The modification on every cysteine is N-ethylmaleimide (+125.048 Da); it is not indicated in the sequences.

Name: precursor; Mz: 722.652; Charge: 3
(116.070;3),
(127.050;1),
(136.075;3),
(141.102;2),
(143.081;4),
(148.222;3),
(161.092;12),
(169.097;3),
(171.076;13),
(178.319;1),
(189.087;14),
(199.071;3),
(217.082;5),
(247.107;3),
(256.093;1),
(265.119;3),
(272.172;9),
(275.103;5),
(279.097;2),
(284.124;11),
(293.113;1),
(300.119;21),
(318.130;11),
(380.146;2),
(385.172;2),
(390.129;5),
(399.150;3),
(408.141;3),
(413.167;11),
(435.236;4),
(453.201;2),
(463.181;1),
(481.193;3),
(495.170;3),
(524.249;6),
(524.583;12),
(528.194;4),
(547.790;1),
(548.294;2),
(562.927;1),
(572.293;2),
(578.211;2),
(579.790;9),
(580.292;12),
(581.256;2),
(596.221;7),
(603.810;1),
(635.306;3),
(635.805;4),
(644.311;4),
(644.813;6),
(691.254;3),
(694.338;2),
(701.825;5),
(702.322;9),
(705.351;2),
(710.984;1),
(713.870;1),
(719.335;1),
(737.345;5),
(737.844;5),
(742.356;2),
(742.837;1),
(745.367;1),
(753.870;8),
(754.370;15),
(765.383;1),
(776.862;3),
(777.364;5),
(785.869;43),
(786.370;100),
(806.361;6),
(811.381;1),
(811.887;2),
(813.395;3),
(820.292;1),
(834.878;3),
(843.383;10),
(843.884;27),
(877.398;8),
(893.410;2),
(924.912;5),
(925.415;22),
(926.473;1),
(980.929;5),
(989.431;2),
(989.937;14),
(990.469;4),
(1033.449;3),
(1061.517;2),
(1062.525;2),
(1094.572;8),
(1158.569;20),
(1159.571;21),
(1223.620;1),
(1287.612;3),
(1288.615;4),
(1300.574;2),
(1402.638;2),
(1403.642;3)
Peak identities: y2 +PR at 272.172 | y3 +Y at 435.236 | y4 +H at 572.293 | y5 +M[+15.9949] at 719.335 | y6 +S at 806.361 | y7 +A at 877.398 | y9 +AL at 1061.517 | y10 +P at 1158.569 | y10^2 at 579.790 | y11 +E at 1287.612 | y11^2 at 644.311 | y12 +D at 1402.638 | y12^2 at 701.825 | y13^2 +A at 737.345 | y14^2 +P at 785.869 | y15^2 +D at 843.383 | y16^2 +Y at 924.912 | y17^2 +E at 989.431 | b2 +TS at 189.087 | b3 +E at 318.130 | b4 +Y at 481.193 | b5 +D at 596.221 | y7-CH4SO at 813.395 | y10-CH4SO at 1094.572 | y10-CH4SO^2 at 547.790 | y11-CH4SO at 1223.620 | y11-H2O^2 at 635.306 | y11-NH3^2 at 635.805 | y14-CH4SO^2 at 753.870 | y14-H2O^2 at 776.862 | y14-NH3^2 at 777.364 | y15-CH4SO^2 at 811.381 | y15-NH3^2 at 834.878 | y17-NH3^2 at 980.929 | b2-H2O at 171.076 | b3-H2O at 300.119 | b4-H2O at 463.181 | b5-H2O at 578.211 | a2 at 161.092 | a4 at 453.201 | internal DPA at 284.124 | internal SEY at 380.146 | internal EYD-H2O at 390.129 | internal DPAD at 399.150 | internal EYD at 408.141 | internal PADE at 413.167 | internal SEYD at 495.170 | internal PADEPA at 581.256 | imm. Y at 136.075 | y10-CH4SO^2 isotope at 548.294 | y10^2 isotope at 580.292 | y13^2 isotope at 737.844 | y15-CH4SO^2 isotope at 811.887 | y9 isotope at 1062.525 | y10 isotope at 1159.571 | y11 isotope at 1288.615 | y12 isotope at 1403.642
First choice: TSEYDPADEPALASM[+15.9949]HYPR
Estimated confidence: 99%
PTMs: oxidation on M15; Explained intensity: 56%; Bond coverage: 15 of 18; Source protein: BY PROTMAP: gi|472588555|gb|EMS26027.1| NADH dehydrogenase (Ubiquinone) 1 beta subcomplex 8 [Rhodosporidium toruloides NP11] gi|647396344|emb|CDR38440.1| RHTO0S03e09538g1_1 [Rhodosporidium toruloides] (FGENESH: predicted gene_1.478, A0A0K3C7I1); Location: 37-55; Neutral mass: 2164.934 Da; Residues the ladder does not order: T1-S2, A11-L12, P18-R19

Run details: Species in the dataset: Yarrowia lipolytica and Rhodotorula toruloides. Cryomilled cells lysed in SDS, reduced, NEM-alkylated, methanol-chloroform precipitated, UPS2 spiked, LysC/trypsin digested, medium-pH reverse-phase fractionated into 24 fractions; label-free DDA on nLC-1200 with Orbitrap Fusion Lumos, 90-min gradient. Protein digestion was performed with trypsin. These are HCD spectra.